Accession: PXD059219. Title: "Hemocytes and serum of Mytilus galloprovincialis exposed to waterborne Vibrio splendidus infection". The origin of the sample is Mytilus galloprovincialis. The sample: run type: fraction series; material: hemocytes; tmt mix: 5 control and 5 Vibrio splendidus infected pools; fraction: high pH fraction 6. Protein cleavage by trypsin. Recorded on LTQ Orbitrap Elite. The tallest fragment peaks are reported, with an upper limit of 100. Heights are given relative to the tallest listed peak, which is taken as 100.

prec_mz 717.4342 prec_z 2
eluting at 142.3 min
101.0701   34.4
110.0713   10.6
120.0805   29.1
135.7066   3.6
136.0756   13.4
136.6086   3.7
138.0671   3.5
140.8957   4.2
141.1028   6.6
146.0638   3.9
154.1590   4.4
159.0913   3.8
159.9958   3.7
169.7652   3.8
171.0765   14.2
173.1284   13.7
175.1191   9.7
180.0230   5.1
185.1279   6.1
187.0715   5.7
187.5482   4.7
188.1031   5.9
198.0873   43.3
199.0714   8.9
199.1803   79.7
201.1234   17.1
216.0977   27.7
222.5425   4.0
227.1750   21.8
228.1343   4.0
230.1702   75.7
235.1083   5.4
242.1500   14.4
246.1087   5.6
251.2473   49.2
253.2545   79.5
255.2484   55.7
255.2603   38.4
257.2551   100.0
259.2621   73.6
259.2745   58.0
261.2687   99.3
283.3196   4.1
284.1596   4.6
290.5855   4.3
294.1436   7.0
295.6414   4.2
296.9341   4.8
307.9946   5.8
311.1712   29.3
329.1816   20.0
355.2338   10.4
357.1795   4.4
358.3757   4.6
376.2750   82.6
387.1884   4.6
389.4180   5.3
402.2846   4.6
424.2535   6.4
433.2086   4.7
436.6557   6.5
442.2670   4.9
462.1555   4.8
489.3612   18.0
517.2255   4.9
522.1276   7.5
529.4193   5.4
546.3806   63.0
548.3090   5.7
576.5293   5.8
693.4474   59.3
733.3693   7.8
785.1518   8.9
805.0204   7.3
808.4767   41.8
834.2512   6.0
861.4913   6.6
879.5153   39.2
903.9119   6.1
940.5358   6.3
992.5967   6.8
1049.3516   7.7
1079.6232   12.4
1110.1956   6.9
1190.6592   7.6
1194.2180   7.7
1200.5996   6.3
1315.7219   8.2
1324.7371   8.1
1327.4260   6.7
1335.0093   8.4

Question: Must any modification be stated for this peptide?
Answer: Yes, as follows: a TMT 6/10/11-plex tag on K11.

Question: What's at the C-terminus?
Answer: Residue: lysine (K).

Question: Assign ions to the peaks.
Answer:
mz,ion
376.28,y1 +K(+229.16)
489.36,y2 +I
546.38,y3 +G
693.45,y4 +F
808.48,y5 +D
879.52,y6 +A
992.60,y7 +L
1079.62,y8 +S
227.18,b2 +LI
355.23,b3 +Q
442.27,b4 +S
1190.66,y9-NH3
424.25,b4-H2O
199.18,a2
311.17,int(IQS-H2O)
329.18,int(IQS)
387.19,int(SLAD)
433.21,int(DFGI)
101.07,imm(Q)
120.08,imm(F)
230.17,whole tag

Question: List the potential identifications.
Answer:
* LIQSLADFGIK(+229.16) - 99%

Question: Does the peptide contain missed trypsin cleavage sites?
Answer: No, none.

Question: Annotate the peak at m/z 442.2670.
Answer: For m/z 442.2670, the assignment is b4: the first 4 residues (LIQS), charge 1+.

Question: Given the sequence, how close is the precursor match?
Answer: Using the theoretical m/z of 717.4319, one obtains an error of +3.2 ppm.

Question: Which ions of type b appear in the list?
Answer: b2, b3 and b4.